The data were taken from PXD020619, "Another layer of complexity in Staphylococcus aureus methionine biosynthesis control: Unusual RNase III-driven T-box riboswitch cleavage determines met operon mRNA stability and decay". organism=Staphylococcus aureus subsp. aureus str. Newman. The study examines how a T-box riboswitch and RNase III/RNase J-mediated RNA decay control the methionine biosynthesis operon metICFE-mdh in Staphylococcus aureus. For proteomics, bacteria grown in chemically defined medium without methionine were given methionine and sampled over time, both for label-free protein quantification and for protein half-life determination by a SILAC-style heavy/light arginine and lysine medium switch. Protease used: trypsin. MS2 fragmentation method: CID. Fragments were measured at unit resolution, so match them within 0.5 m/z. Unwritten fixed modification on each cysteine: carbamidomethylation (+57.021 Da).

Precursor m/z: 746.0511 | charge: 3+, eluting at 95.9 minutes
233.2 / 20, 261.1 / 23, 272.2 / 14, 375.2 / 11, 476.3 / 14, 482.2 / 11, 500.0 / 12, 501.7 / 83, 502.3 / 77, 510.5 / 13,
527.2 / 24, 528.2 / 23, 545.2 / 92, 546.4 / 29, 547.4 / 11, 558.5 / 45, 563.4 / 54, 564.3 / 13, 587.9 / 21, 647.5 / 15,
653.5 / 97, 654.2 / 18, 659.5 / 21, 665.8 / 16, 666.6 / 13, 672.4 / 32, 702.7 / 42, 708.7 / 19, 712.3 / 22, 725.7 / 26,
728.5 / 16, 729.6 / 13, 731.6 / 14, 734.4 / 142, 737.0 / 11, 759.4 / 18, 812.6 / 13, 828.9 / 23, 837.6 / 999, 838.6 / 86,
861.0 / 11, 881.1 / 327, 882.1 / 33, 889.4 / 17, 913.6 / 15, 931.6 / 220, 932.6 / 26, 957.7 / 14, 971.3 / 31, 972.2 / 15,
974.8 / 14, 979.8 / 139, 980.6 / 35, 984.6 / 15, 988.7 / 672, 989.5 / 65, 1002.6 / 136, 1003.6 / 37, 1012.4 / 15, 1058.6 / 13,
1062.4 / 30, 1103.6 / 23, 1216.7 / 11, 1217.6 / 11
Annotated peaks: 1002.6 y9; 501.7 y9^2+; 558.5 y10^2+; 837.6 y15^2+; 881.1 y16^2+; 587.9 y16^3+; 931.6 y17^2+; 988.7 y18^2+; 659.5 y18^3+; 1062.4 y19^2+; 261.1 b2; 563.4 b5; 979.8 y18-18^2+; 653.5 y18-18^3+; 545.2 b5-18; 1103.6 b10-18; 233.2 a2; 734.4 y6-17 or b14-18^2+; 546.4 b5-18 isotope; 564.3 b5 isotope; 1003.6 y9 isotope
Best hit: LFNTSPVFSQIPGPNHVESR[Label:13C(6)15N(4)]
Probability correct: 0.99
Mods: a heavy SILAC label on R20 | Monoisotopic mass: 2235.1312 Da | Precursor mass error: +0.1 ppm | Protein's organism: Staphylococcus aureus